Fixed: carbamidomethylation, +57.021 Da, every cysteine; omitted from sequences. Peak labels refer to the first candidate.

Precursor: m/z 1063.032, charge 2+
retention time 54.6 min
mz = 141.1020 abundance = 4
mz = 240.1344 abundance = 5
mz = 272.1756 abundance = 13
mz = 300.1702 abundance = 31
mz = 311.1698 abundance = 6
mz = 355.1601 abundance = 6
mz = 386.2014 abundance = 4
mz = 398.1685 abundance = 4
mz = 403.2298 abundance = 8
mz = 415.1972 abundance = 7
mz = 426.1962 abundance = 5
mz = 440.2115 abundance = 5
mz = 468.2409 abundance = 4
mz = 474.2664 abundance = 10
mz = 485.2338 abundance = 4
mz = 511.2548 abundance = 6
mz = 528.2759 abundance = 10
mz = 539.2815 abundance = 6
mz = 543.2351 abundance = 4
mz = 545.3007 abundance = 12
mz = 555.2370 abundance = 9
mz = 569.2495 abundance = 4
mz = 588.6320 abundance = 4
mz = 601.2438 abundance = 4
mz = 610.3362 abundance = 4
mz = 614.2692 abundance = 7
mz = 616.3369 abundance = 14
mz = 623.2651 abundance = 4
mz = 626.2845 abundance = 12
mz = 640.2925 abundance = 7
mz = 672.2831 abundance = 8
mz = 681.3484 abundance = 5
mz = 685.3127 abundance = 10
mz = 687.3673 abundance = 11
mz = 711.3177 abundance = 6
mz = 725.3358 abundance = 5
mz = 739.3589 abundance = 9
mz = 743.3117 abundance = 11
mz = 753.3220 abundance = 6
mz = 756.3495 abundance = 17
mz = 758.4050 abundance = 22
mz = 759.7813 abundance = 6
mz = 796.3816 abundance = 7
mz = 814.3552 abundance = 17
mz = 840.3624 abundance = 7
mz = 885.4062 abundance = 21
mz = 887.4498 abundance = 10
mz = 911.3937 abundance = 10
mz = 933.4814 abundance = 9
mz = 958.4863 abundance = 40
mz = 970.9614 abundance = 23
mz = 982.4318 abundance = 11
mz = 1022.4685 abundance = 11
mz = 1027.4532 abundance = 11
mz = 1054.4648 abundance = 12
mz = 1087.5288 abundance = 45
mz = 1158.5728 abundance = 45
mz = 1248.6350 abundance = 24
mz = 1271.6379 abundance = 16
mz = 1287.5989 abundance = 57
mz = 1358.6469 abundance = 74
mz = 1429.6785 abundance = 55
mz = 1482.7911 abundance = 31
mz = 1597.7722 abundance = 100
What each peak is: 1597.7722 y18, 1358.6469 y15, 1287.5989 y14, 1429.6785 y16, 1158.5728 y13, 1087.5288 y12, 958.4863 y11, 300.1702 b2, 758.4050 y9, 616.3369 y7, 272.1756 a2, 545.3007 y6, 687.3673 y8, 887.4498 y10, 528.2759 b4, 474.2664 y5, 403.2298 y4, 415.1972 int. WID, 311.1698 int. PAAA, 355.1601 int. DPAA, 240.1344 int. PAA, 440.2115 int. PAAAE, 386.2014 y4-NH3
Candidates:
1. LWIDPAAAEAEAEAAAAAAANK, 99%
Modifications: none
Theoretical neutral mass: 2124.0487 Da
Share of listed intensity explained: 60%
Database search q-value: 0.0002
From protein: DnaJ homolog subfamily C member 2 (PPAR00522_LOCUS4686, A0A7S0USX6)
Position in protein: 57-78
Measured neutral mass: 2124.049 Da
Order taken from the database: L1-W2, I3-D4, P5-A6, A19-K22

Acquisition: Material from Polytomella sp. SAG 198.80 was analysed. The sample: strain: SAG 198.80; material: cells; medium: HAP medium with acetate (1 gC/L); time: exponential growth phase. The proteins had been digested by trypsin. The experiment used Q Exactive HF as its mass spectrometer.